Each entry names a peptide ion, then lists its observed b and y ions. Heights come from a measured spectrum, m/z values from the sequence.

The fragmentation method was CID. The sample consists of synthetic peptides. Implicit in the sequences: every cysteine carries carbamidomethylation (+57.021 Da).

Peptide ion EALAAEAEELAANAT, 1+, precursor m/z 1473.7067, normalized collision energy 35
447.220[0.01] y5
456.245[0.01] b5
560.304[0.01] y6
585.288[0.01] b6
656.325[0.02] b7
689.346[0.01] y7
785.368[0.06] b8
818.389[0.01] y8
889.426[0.01] y9
914.410[0.10] b9
1018.469[0.01] y10
1027.494[0.19] b10
1089.506[0.01] y11
1098.531[0.30] b11
1160.543[0.01] y12
1169.568[0.32] b12
1273.627[0.01] y13
1283.611[0.20] b13
1344.664[0.01] y14
1354.649[1.00] b14

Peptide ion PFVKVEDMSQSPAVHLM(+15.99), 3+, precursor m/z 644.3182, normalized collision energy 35
245.128[0.09] b2
258.136[0.02] y4²⁺
279.137[0.04] y2
286.184[0.01] b5²⁺
342.181[0.31] y6²⁺
344.197[0.09] b3
350.705[0.03] b6²⁺
385.697[0.08] y7²⁺
408.219[0.06] b7²⁺
416.196[0.15] y3
449.726[0.08] y8²⁺
472.292[0.18] b4
473.739[0.17] b8²⁺
493.242[0.15] y9²⁺
515.265[0.09] y4
517.255[0.16] b9²⁺
558.762[0.09] y10²⁺
571.360[0.09] b5
581.284[0.47] b10²⁺
586.302[0.18] y5
616.276[0.46] y11²⁺
624.800[0.45] b11²⁺
673.326[0.03] b12²⁺
680.797[0.03] y12²⁺
683.354[1.00] y6
700.403[0.07] b6
708.845[0.04] b13²⁺
730.331[0.05] y13²⁺
758.379[0.11] b14²⁺
770.387[0.61] y7
794.379[0.06] y14²⁺
815.430[0.11] b7
826.909[0.05] b15²⁺
843.913[0.22] y15²⁺
883.451[0.19] b16²⁺
898.445[0.10] y8
917.447[0.08] y16²⁺
946.470[0.14] b8
985.477[0.05] y9
1033.502[0.12] b9
1116.518[0.01] y10
1161.561[0.05] b10
1231.545[0.01] y11
1248.593[0.06] b11

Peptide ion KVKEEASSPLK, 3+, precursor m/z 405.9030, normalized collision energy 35
147.113[0.27] y1
178.636[0.01] b3²⁺
179.128[0.01] y3²⁺
222.644[0.03] y4²⁺
228.171[0.10] b2
243.158[0.02] b4²⁺
260.197[0.03] y2
266.160[0.04] y5²⁺
301.679[0.03] y6²⁺
307.679[0.04] b5²⁺
343.198[0.10] b6²⁺
356.266[0.04] b3
357.250[0.31] y3
366.200[0.01] y7²⁺
386.714[0.06] b7²⁺
430.230[0.04] b8²⁺
444.282[0.22] y4
478.756[0.09] b9²⁺
485.308[0.04] b4
494.769[0.44] y9²⁺
531.314[0.59] y5
535.298[0.22] b10²⁺
544.303[1.00] y10²⁺
602.351[0.26] y6
614.351[0.03] b5
685.388[0.02] b6
731.393[0.05] y7
772.420[0.01] b7
859.452[0.03] b8
860.436[0.10] y8
956.505[0.01] b9

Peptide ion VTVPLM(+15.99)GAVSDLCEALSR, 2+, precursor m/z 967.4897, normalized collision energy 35
300.192[0.01] b3
375.235[0.01] y3
397.245[0.01] b4
446.272[0.02] y4
510.329[0.01] b5
575.282[0.02] y10²⁺
575.315[0.02] y5
639.311[0.01] y12²⁺
657.364[0.01] b6
712.829[0.01] y13²⁺
714.385[0.01] b7
735.345[0.03] y6
769.371[0.01] y14²⁺
785.423[0.04] b8
817.897[1.00] y15²⁺
848.429[0.04] y7
867.432[0.16] y16²⁺
884.491[0.02] b9
971.523[0.01] b10
1050.488[0.14] y9
1086.550[0.01] b11
1149.557[0.13] y10
1199.634[0.01] b12
1220.594[0.02] y11
1277.615[0.07] y12
1359.665[0.01] b13
1424.651[0.02] y13
1488.707[0.01] b14
1537.735[0.01] y14
1559.744[0.01] b15
1634.788[0.03] y15
1672.828[0.01] b16
1759.860[0.01] b17

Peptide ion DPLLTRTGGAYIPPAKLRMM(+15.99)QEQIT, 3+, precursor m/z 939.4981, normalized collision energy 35
326.171[0.02] b3
361.208[0.01] y3
399.229[0.01] b7²⁺
439.255[0.02] b4
456.251[0.01] b9²⁺
490.251[0.01] y4
491.769[0.04] b10²⁺
540.303[0.01] b5
573.301[0.16] b11²⁺
583.289[0.01] y9²⁺
618.309[0.01] y5
629.843[0.13] b12²⁺
647.336[0.01] y10²⁺
678.370[0.05] b13²⁺
682.855[0.01] y11²⁺
696.404[0.03] b6
731.381[0.02] y12²⁺
762.414[0.02] b15²⁺
765.345[0.02] y6
779.908[1.00] y13²⁺
797.452[0.02] b7
826.462[0.02] b16²⁺
836.450[0.03] y14²⁺
854.473[0.01] b8
883.004[0.04] b17²⁺
896.385[0.04] y7
911.495[0.07] b9
917.981[0.42] y15²⁺
953.500[0.01] y16²⁺
961.055[0.03] b18²⁺
982.011[0.01] y17²⁺
982.532[0.12] b10
1010.521[0.02] y18²⁺
1026.575[0.05] b19²⁺
1052.486[0.04] y8
1061.045[0.03] y19²⁺
1100.093[0.07] b20²⁺
1139.096[0.02] y20²⁺
1145.595[0.34] b11
1164.122[0.06] b21²⁺
1165.570[0.07] y9
1189.620[0.03] y21²⁺
1228.643[0.12] b22²⁺
1246.162[0.03] y22²⁺
1258.679[0.93] b12
1292.672[0.11] b23²⁺
1293.665[0.04] y10
1302.704[0.02] y23²⁺
1349.214[0.01] b24²⁺
1351.230[0.01] y24²⁺
1355.732[0.01] b13
1364.703[0.02] y11
1452.785[0.01] b14
1461.755[0.07] y12
1523.822[0.01] b15
1558.808[0.16] y13
1651.917[0.01] b16
1671.892[0.01] y14

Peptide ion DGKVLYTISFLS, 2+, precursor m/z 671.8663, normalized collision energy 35
219.134[0.14] y2
301.151[0.05] b3
338.687[0.01] b6²⁺
366.202[0.05] y3
389.211[0.01] b7²⁺
400.219[0.08] b4
445.753[0.01] b8²⁺
453.234[0.32] y4
489.269[0.02] b9²⁺
513.303[0.57] b5
562.803[0.41] b10²⁺
566.318[0.18] y5
614.353[0.02] y11²⁺
619.345[1.00] b11²⁺
676.366[0.08] b6
777.414[0.17] b7
830.429[0.41] y7
890.498[0.73] b8
943.513[0.05] y8
977.530[0.14] b9
1042.582[0.04] y9
1124.599[0.48] b10
1170.677[0.01] y10
1237.683[0.01] b11

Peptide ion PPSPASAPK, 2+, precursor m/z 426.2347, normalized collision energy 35
147.113[0.02] y1
195.113[0.08] b2
237.140[0.01] y5²⁺
244.166[0.26] y2
282.145[0.10] b3
285.666[0.10] y6²⁺
315.203[0.03] y3
329.182[0.09] y7²⁺
377.708[1.00] y8²⁺
379.198[0.02] b4
402.235[0.04] y4
450.235[0.05] b5
473.272[0.04] y5
537.267[0.03] b6
570.325[0.37] y6
608.304[0.44] b7
657.357[0.30] y7
705.357[0.01] b8
754.409[0.74] y8

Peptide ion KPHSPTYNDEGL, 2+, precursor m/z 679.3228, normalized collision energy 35
226.155[0.42] b2
318.166[0.03] y3
363.214[0.05] b3
406.208[0.01] b7²⁺
433.193[0.03] y4
450.246[0.08] b4
463.230[0.01] b8²⁺
520.743[0.15] b9²⁺
547.236[0.05] y5
547.299[0.05] b5
585.265[0.64] b10²⁺
613.775[0.36] b11²⁺
615.275[0.01] y11²⁺
648.346[0.05] b6
710.299[0.03] y6
811.347[0.11] y7
811.410[0.11] b7
908.400[0.16] y8
925.453[0.07] b8
995.432[0.12] y9
1040.480[0.21] b9
1132.491[1.00] y10
1169.522[0.03] b10
1226.544[0.01] b11
1229.543[0.01] y11

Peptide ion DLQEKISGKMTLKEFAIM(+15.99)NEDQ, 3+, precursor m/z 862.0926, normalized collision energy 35
262.103[0.07] y2
357.177[0.04] b3
364.203[0.01] b6²⁺
391.146[0.07] y3
436.230[0.01] b8²⁺
486.219[0.07] b4
500.277[0.01] b9²⁺
505.189[0.10] y4
565.797[0.03] b10²⁺
614.314[0.03] b5
616.321[0.03] b11²⁺
652.224[0.17] y5
672.863[0.05] b12²⁺
677.321[0.03] y11²⁺
727.398[0.15] b6
736.911[0.13] b13²⁺
765.308[0.08] y6
793.365[0.08] y13²⁺
801.432[0.18] b14²⁺
836.345[0.14] y7
857.413[0.01] y14²⁺
871.452[0.02] b8
874.966[0.22] b15²⁺
885.924[0.02] y15²⁺
910.485[0.41] b16²⁺
929.440[0.09] y16²⁺
967.027[0.98] b17²⁺
983.414[0.06] y8
985.982[0.10] y17²⁺
999.547[0.08] b9
1040.544[0.70] b18²⁺
1050.029[0.07] y18²⁺
1097.566[0.21] b19²⁺
1112.456[0.06] y9
1114.551[0.10] y19²⁺
1130.587[0.15] b10
1162.087[0.74] b20²⁺
1178.580[0.08] y20²⁺
1219.601[1.00] b21²⁺
1231.635[0.02] b11
1240.551[0.04] y10
1344.719[0.03] b12
1353.635[0.03] y11
1454.683[0.01] y12
1472.814[0.01] b13
1585.724[0.01] y13
1601.857[0.01] b14
1713.819[0.01] y14
1857.872[0.01] y16
1933.046[0.01] b17

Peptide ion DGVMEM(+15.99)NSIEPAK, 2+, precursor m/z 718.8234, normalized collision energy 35
218.150[0.02] y2
272.124[0.14] b3
315.203[0.85] y3
403.165[0.06] b4
444.245[0.42] y4
453.223[0.01] y8²⁺
517.745[0.01] y9²⁺
532.207[0.08] b5
557.329[0.09] y5
583.265[0.83] y10²⁺
632.799[0.09] y11²⁺
644.361[0.12] y6
661.310[0.08] y12²⁺
679.243[0.09] b6
758.404[0.17] y7
793.286[0.05] b7
880.318[0.06] b8
905.440[0.28] y8
993.402[0.24] b9
1034.482[0.41] y9
1122.444[1.00] b10
1165.523[0.40] y10
1219.497[0.01] b11
1264.591[0.01] y11
1290.534[0.11] b12
1321.613[0.01] y12

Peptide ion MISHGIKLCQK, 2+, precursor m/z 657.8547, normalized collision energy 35
245.132[0.01] b2
275.171[0.01] y2
320.168[0.01] b6²⁺
332.164[0.01] b3
384.215[0.01] b7²⁺
395.236[0.01] y6²⁺
435.202[0.08] y3
469.223[0.08] b4
492.276[0.19] y8²⁺
520.773[0.01] b9²⁺
526.244[0.08] b5
535.792[0.50] y9²⁺
548.286[0.10] y4
584.802[0.07] b10²⁺
592.334[0.06] y10²⁺
639.328[1.00] b6
676.381[0.12] y5
767.423[0.06] b7
789.465[0.07] y6
846.487[0.31] y7
880.507[0.05] b8
983.545[0.05] y8
1040.538[0.06] b9
1070.578[0.11] y9
1168.597[0.05] b10
1183.662[0.01] y10

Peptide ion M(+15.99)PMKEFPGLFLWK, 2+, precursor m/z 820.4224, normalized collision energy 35
245.095[0.04] b2
333.192[0.11] y2
376.136[0.04] b3
382.229[0.05] y6²⁺
439.201[0.12] b7²⁺
446.276[0.24] y3
504.231[0.15] b4
504.289[0.15] y8²⁺
568.811[0.08] y9²⁺
593.345[0.13] y4
597.788[0.05] b10²⁺
633.273[0.18] b5
654.330[0.05] b11²⁺
698.378[0.19] y11²⁺
706.429[1.00] y5
747.370[0.37] b12²⁺
763.450[0.36] y6
780.342[0.76] b6
860.503[0.69] y7
934.416[0.17] b8
1007.571[0.59] y8
1047.500[0.15] b9
1136.614[0.64] y9
1194.569[0.16] b10
1264.709[0.34] y10
1307.653[0.13] b11
1395.749[0.02] y11
1493.732[0.05] b12

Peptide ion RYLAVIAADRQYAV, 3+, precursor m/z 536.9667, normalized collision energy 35
189.123[0.05] y2
217.132[0.01] b3²⁺
302.184[0.01] b5²⁺
318.677[0.01] y5²⁺
320.172[0.01] b2
352.187[0.03] y3
358.726[0.03] b6²⁺
376.190[0.01] y6²⁺
394.245[0.10] b7²⁺
411.709[0.01] y7²⁺
429.763[0.04] b8²⁺
433.256[0.01] b3
447.227[0.02] y8²⁺
480.245[0.02] y4
487.277[0.02] b9²⁺
503.769[0.01] y9²⁺
504.293[0.02] b4
553.304[0.01] y10²⁺
565.327[0.06] b10²⁺
603.361[0.04] b5
629.357[0.17] b11²⁺
636.346[0.01] y5
645.364[0.01] y12²⁺
710.888[0.56] b12²⁺
716.445[0.03] b6
746.407[1.00] b13²⁺
751.373[0.04] y6
787.482[0.01] b7
822.410[0.04] y7
858.520[0.01] b8
893.448[0.01] y8
973.547[0.01] b9
1006.532[0.01] y9